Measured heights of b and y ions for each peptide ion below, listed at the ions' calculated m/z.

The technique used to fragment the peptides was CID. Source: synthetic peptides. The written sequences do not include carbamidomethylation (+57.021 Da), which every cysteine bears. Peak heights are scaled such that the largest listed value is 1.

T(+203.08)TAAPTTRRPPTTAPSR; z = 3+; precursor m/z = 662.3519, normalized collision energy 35
[
1159.6066 : 0.03 "b9"
982.5428 : 0.01 "y9"
905.9683 : 0.18 "b16++"
862.4523 : 0.13 "b15++"
847.4044 : 0.15 "b7"
826.4418 : 0.37 "y8"
813.9259 : 1.00 "b14++"
790.4368 : 0.05 "y15++"
778.4073 : 0.01 "b13++"
754.9182 : 0.03 "y14++"
746.3567 : 0.07 "b6"
729.3890 : 0.01 "y7"
727.8835 : 0.03 "b12++"
719.3997 : 0.04 "y13++"
670.8733 : 0.01 "y12++"
645.3090 : 0.01 "b5"
632.3362 : 0.03 "y6"
628.8333 : 0.03 "b10++"
620.3495 : 0.02 "y11++"
580.3069 : 0.43 "b9++"
569.8256 : 0.02 "y10++"
531.2885 : 0.03 "y5"
491.7751 : 0.04 "y9++"
430.2408 : 0.02 "y4"
413.7245 : 0.07 "y8++"
359.2037 : 0.02 "y3"
]

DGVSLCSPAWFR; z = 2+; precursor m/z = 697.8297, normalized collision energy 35
[
1220.5405 : 0.04 "b11"
1123.5353 : 0.53 "y9"
1073.4720 : 0.19 "b10"
1036.5033 : 0.17 "y8"
923.4193 : 1.00 "y7"
887.3928 : 0.06 "b9"
816.3557 : 0.01 "b8"
763.3886 : 0.54 "y6"
719.3029 : 0.10 "b7"
676.3566 : 0.33 "y5"
640.3162 : 0.04 "y11++"
632.2708 : 0.19 "b6"
611.8055 : 0.08 "y10++"
579.3038 : 0.02 "y4"
562.2713 : 0.30 "y9++"
518.7553 : 0.03 "y8++"
508.2667 : 0.09 "y3"
472.2402 : 0.12 "b5"
462.2133 : 0.08 "y7++"
359.1561 : 0.07 "b4"
322.1874 : 0.23 "y2"
272.1241 : 0.09 "b3"
]

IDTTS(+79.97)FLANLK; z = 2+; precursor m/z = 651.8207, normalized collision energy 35
[
1189.5500 : 0.12 "y10"
1156.5286 : 0.13 "b10"
1074.5231 : 0.25 "y9"
1043.4445 : 0.17 "b9"
973.4754 : 0.12 "y8"
929.4016 : 0.08 "b8"
872.4277 : 0.23 "y7"
858.3645 : 0.11 "b7"
745.2804 : 0.02 "b6"
705.4294 : 0.19 "y6"
598.2120 : 0.32 "b5"
595.2787 : 0.64 "y10++"
558.3610 : 1.00 "y5"
537.7652 : 0.82 "y9++"
487.2414 : 0.19 "y8++"
445.2769 : 0.51 "y4"
436.7175 : 0.11 "y7++"
431.2137 : 0.10 "b4"
374.2398 : 0.46 "y3"
353.2183 : 0.06 "y6++"
330.1660 : 0.22 "b3"
279.6841 : 0.08 "y5++"
260.1969 : 0.27 "y2"
229.1183 : 0.16 "b2"
]

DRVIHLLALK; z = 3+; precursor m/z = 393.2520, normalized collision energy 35
[
918.5519 : 0.02 "b8"
734.4308 : 0.03 "b6"
694.4610 : 0.02 "y6"
621.3467 : 0.21 "b5"
557.4021 : 0.32 "y5"
516.3217 : 0.07 "b9++"
484.2878 : 0.24 "b4"
459.7796 : 1.00 "b8++"
453.8104 : 0.01 "y8++"
444.3181 : 0.31 "y4"
424.2610 : 0.36 "b7++"
371.2037 : 0.03 "b3"
367.7190 : 0.34 "b6++"
347.7342 : 0.11 "y6++"
331.2340 : 0.10 "y3"
311.1770 : 0.42 "b5++"
279.2047 : 0.03 "y5++"
260.1969 : 0.04 "y2"
242.6475 : 0.01 "b4++"
147.1128 : 0.08 "y1"
130.6021 : 0.06 "y2++"
]

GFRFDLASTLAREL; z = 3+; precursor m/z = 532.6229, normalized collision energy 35
[
807.4148 : 0.07 "b7"
789.4465 : 0.03 "y7"
732.8834 : 0.23 "b13++"
702.4145 : 0.07 "y6"
668.3621 : 0.20 "b12++"
601.3668 : 0.20 "y5"
590.3115 : 0.20 "b11++"
554.7929 : 0.90 "b10++"
498.2509 : 0.13 "b9++"
488.2827 : 1.00 "y4"
447.7271 : 0.07 "b8++"
417.2456 : 0.13 "y3"
404.2110 : 0.07 "b7++"
395.2269 : 0.10 "y7++"
351.7109 : 0.03 "y6++"
]

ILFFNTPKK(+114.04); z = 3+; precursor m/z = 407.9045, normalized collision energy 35
[
701.3940 : 0.06 "y5"
587.3511 : 0.02 "y4"
554.8111 : 0.24 "y8++"
498.2691 : 1.00 "y7++"
486.3035 : 0.04 "y3"
424.7349 : 0.05 "y6++"
389.2507 : 0.36 "y2"
374.2438 : 0.02 "b3"
351.2007 : 0.02 "y5++"
261.1557 : 0.02 "y1"
227.1754 : 0.23 "b2"
]

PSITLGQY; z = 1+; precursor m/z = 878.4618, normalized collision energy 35
[
781.4091 : 0.02 "y7"
697.3879 : 1.00 "b7"
694.3770 : 0.15 "y6"
581.2930 : 0.29 "y5"
569.3293 : 0.13 "b6"
512.3079 : 0.40 "b5"
480.2453 : 0.11 "y4"
399.2238 : 0.16 "b4"
367.1612 : 0.05 "y3"
310.1397 : 0.05 "y2"
298.1761 : 0.04 "b3"
]

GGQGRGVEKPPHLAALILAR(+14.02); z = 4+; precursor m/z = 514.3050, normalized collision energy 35
[
869.4588 : 0.01 "b9"
854.5822 : 0.52 "y8"
841.4785 : 0.08 "b17++"
784.9364 : 0.16 "b16++"
741.4981 : 0.20 "y7"
728.3944 : 0.16 "b15++"
721.9457 : 0.02 "y13++"
692.8759 : 0.03 "b14++"
670.4610 : 0.22 "y6"
666.3971 : 0.01 "y19+++"
657.3573 : 0.06 "b13++"
647.3900 : 0.06 "y18+++"
612.3212 : 0.02 "b7"
604.7037 : 0.13 "y17+++"
600.8152 : 0.42 "b12++"
599.4239 : 0.19 "y5"
593.3770 : 0.09 "y11++"
585.6966 : 0.02 "y16+++"
561.3214 : 0.11 "b17+++"
523.6267 : 0.11 "b16+++"
496.3242 : 0.05 "y9++"
486.3398 : 1.00 "y4"
481.6329 : 0.02 "y13+++"
462.2530 : 0.46 "b14+++"
456.2314 : 0.05 "b5"
438.6187 : 0.25 "y12+++"
435.2330 : 0.02 "b9++"
427.7947 : 0.22 "y8++"
400.8793 : 0.15 "b12+++"
373.2558 : 0.25 "y3"
371.2527 : 0.02 "y7++"
355.1930 : 0.01 "b11+++"
306.6642 : 0.02 "b7++"
300.1302 : 0.02 "b4"
260.1717 : 0.06 "y2"
243.6736 : 0.03 "y4++"
243.1088 : 0.02 "b3"
189.1346 : 0.02 "y1"
]

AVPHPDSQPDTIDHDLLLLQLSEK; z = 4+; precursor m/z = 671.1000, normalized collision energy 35
[
1139.0841 : 0.07 "y20++"
1103.5605 : 0.07 "b20++"
1039.5312 : 0.10 "b19++"
982.9893 : 0.74 "b18++"
926.4472 : 1.00 "b17++"
925.4989 : 0.36 "y16++"
876.9725 : 0.02 "y15++"
870.7852 : 0.07 "y23+++"
869.9052 : 0.38 "b16++"
832.3948 : 0.52 "b8"
830.4982 : 0.14 "y7"
819.4590 : 0.05 "y14++"
813.3632 : 0.02 "b15++"
759.7252 : 0.02 "y20+++"
717.4141 : 0.26 "y6"
655.6619 : 0.14 "b18+++"
617.9672 : 0.45 "b17+++"
604.3301 : 0.29 "y5"
476.2715 : 0.12 "y4"
416.7010 : 0.05 "b8++"
415.7527 : 0.07 "y7++"
363.1874 : 0.07 "y3"
359.2107 : 0.07 "y6++"
]